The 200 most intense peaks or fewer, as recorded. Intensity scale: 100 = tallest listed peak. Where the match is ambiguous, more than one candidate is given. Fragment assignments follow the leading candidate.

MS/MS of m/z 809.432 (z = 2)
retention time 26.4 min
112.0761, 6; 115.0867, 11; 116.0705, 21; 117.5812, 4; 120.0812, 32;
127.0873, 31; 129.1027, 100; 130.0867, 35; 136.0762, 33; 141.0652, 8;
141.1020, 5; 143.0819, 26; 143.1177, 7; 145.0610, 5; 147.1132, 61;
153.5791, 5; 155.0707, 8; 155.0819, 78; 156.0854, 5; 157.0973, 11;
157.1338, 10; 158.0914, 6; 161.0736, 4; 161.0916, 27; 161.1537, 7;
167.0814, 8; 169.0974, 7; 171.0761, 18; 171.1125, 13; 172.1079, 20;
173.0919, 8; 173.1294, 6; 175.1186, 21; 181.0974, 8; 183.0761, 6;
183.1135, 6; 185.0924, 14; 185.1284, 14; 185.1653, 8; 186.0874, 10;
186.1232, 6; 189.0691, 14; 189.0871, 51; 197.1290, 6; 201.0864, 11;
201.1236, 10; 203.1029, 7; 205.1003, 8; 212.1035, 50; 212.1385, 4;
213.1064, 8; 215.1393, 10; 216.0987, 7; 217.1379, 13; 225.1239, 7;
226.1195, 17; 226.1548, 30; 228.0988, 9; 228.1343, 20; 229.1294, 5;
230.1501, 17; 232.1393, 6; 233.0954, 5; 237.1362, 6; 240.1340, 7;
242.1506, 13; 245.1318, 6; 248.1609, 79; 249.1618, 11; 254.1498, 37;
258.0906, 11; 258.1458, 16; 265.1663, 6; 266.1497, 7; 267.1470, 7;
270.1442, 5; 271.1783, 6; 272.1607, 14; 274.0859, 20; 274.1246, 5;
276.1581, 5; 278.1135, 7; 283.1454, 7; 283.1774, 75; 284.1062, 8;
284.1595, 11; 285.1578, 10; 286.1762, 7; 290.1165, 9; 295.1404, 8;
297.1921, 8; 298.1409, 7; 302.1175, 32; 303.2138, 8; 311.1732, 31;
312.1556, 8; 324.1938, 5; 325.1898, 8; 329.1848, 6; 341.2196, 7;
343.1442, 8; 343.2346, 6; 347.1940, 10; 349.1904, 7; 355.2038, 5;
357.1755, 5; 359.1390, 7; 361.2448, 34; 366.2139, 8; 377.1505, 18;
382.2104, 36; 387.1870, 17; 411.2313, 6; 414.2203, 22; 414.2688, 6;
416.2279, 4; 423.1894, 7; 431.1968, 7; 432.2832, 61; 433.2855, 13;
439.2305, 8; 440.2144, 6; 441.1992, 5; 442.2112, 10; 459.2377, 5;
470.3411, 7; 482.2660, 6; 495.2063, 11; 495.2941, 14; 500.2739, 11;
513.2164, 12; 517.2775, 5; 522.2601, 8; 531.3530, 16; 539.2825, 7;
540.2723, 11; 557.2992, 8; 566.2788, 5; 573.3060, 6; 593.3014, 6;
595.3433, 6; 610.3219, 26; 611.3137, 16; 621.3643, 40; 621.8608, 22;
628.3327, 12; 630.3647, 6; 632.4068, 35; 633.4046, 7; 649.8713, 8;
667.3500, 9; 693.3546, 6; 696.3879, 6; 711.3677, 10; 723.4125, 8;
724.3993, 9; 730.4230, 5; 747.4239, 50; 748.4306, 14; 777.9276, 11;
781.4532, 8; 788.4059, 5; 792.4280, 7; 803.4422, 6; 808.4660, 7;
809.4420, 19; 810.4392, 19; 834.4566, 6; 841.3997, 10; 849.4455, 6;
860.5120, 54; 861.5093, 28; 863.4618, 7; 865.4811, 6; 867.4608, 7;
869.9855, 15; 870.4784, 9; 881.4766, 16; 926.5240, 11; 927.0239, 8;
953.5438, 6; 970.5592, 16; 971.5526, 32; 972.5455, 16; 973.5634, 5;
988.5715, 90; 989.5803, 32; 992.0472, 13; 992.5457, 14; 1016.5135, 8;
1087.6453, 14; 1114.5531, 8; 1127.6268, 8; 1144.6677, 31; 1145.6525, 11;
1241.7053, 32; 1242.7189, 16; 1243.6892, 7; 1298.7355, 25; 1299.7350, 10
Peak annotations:
internal GP-CO 127.09
y(1)-H2O+ 129.10
y(1)-NH3+ 130.09
internal VA-CO 143.12
y(1)+ 147.11
internal GP 155.08
internal GP isotope 156.09
internal GV 157.10
internal AL-CO 157.13
internal MG-CO 161.07
a(2)+ 161.09
b(2)-H2O+ 171.08
internal VA 171.11
internal TV-CO 173.13
internal TV-H2O 183.11
internal AL 185.13
internal MG 189.07
b(2)+ 189.09
internal LT-H2O 197.13
internal TV 201.12
internal TM-CO 205.10
internal GPG 212.10
internal GPG isotope 213.11
internal LT 215.14
internal VQ 228.13
y(2)-H2O+ 230.15
internal TM 233.10
internal QL 242.15
y(2)+ 248.16
y(2)+ isotope 249.16
internal PGV 254.15
internal TVA 272.16
internal GVQ 285.16
internal ALT 286.18
internal TMG 290.12
b(3)-H2O+ 302.12
internal GPGV 311.17
internal VQL 341.22
internal MGPG 343.14
y(3)-H2O+ 343.23
internal QLD 357.18
b(4)-H2O+ 359.14
y(3)+ 361.24
b(4)+ 377.15
internal PGVQ 382.21
internal DTVA 387.19
y(4)-H2O+ 414.27
y(4)+ 432.28
y(4)+ isotope 433.29
internal PGVQL 495.29
b(6)-H2O+ 513.22
y(5)+ 531.35
internal PGVQLD 610.32
y(12)++ 621.36
y(12)++ isotope 621.86
y(6)+ 632.41
y(6)+ isotope 633.40
y(13)++ 649.87
y(7)+ 747.42
y(7)+ isotope 748.43
y(8)+ 860.51
y(8)+ isotope 861.51
y(9)-H2O+ 970.56
y(9)-NH3+ 971.55
y(9)+ 988.57
y(9)+ isotope 989.58
y(10)+ 1087.65
y(11)-NH3+ 1127.63
y(11)+ 1144.67
y(12)+ 1241.71
y(12)+ isotope 1242.72
y(13)+ 1298.74
y(13)+ isotope 1299.74
What it could be:
  STMGPGVQLDTVALTK (99%)
Modifications: none
Molecular formula: C69H120N18O24S
Monoisotopic mass: 1616.8444 Da
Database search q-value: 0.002
Protein match: Large ribosomal subunit protein uL1 (rplA, A0A0K2G9K8)
Position in protein: 212-227
Taxon: Nitrospira moscoviensis
Measured neutral mass: 1616.849 Da
Cleavage: one end was not made by the enzyme
Order not fixed by the main ion series: S1-T2

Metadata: Sample organism: Nitrospira moscoviensis. Recorded for this sample: strain: M-1; genome: NZ_CP011801.1; material: cells; medium: NOB mineral salts medium with nitrite; setting: membrane bioreactor, steady state; extract: membrane protein fraction (DDM solubilised). The peptides result from digestion with trypsin. The measurements were made on Q Exactive.